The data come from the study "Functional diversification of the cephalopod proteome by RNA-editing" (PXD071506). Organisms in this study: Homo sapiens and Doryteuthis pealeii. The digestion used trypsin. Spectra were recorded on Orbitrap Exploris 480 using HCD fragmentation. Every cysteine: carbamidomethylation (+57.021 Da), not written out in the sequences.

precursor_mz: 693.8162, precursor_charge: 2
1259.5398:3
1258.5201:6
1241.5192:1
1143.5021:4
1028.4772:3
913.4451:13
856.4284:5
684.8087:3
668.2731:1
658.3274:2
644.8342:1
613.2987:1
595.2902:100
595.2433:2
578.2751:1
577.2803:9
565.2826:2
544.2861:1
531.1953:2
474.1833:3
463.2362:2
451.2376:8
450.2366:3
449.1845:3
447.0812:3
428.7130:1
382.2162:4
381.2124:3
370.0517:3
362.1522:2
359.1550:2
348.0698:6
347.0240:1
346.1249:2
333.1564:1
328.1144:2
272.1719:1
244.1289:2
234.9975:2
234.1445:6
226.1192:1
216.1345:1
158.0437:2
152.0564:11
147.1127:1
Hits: {"KDDDGPTNTNGPR": "near certain, 99%"}
PTMs: none | Formula: C54H87N19O24 | Mass error: +0.5 ppm | Share of listed intensity explained: 20% | Bond coverage: 8 of 12 | From protein: Synaptosomal-associated protein (Q8T3S4) | Neutral mass: 1385.618 Da
Annotation: y9 (913.45), y12 (1258.52), y8 (856.43), y11 (1143.50), precursor-H2O 2+ (684.81), y10 (1028.48), b4 (474.18), b3 (359.16), b2 (244.13), y6 (658.33), a2 (216.13), y5 (544.29), y8 2+ (428.71), y2 (272.17), b2-H2O (226.12)